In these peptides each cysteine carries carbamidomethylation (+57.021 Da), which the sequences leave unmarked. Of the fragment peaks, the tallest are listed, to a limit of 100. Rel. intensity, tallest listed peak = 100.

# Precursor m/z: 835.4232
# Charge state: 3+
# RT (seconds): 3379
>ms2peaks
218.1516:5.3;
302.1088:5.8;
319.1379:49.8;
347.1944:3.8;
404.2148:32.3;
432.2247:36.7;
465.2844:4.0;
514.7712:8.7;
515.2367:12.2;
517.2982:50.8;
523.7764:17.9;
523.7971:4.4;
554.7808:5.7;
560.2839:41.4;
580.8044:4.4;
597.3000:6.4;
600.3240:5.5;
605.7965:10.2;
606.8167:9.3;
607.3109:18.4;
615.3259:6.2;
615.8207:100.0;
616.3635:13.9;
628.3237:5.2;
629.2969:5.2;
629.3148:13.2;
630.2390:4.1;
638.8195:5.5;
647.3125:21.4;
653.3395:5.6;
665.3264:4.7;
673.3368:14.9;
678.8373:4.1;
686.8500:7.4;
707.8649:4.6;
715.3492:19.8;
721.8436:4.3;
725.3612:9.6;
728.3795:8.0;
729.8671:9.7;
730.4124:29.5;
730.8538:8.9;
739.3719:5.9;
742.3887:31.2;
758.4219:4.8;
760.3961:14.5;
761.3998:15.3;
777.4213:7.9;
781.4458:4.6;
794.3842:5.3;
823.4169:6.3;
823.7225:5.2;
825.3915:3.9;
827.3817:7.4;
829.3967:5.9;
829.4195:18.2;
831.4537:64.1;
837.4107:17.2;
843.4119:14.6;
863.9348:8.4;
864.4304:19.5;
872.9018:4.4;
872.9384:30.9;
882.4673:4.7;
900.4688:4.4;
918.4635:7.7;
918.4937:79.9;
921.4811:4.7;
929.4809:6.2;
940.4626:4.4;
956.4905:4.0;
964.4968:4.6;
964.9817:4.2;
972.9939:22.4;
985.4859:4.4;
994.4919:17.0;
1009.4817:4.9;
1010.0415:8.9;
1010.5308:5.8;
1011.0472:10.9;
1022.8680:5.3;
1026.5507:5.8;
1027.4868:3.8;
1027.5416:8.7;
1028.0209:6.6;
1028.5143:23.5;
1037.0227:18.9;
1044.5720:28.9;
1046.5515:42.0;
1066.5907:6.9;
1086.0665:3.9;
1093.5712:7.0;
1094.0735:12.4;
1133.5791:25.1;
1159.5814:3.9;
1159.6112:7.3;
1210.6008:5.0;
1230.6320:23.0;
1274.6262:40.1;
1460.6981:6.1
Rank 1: NGFIQSLKDDPS(+27.99)QSTNVLGEAKK (confidence 0.10); NGFIQSLKDDPSQSTNVLGEAKK(+27.99) (confidence 0.10); NGFIQSLK(+27.99)DDPSQSTNVLGEAKK (confidence 0.05); something unlisted (confidence 0.75)
Assignments, taking the likeliest candidate: 302.1088 [b3-17] | 319.1379 [b3] | 432.2247 [b4] | 523.7971 [y10^2] | 560.2839 [b5] | 629.2969 [b6-18] | 647.3125 [b6] | 742.3887 [b7-18] | 760.3961 [b7] | 829.4195 [prec-18^3] | 863.9348 [y16-18^2] | 864.4304 [y16-17^2] | 872.9384 [y16^2] | 929.4809 [y17^2] | 964.4968 [y18-17^2] | 972.9939 [y18^2] | 1028.0209 [y19-18^2] | 1028.5143 [y19-17^2] | 1037.0227 [y19^2] | 1093.5712 [y20^2] | 1094.0735 [y20^2 iso1]

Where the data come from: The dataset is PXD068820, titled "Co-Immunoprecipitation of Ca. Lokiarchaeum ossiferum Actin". The sample was sourced from Candidatus Lokiarchaeum ossiferum. Experimental condition: material: formaldehyde-crosslinked cell lysate; treatment: anti-Lokiactin antibody pull-down; extract: immunoprecipitation, on-bead digest. The protease used was trypsin. Source instrument: timsTOF HT.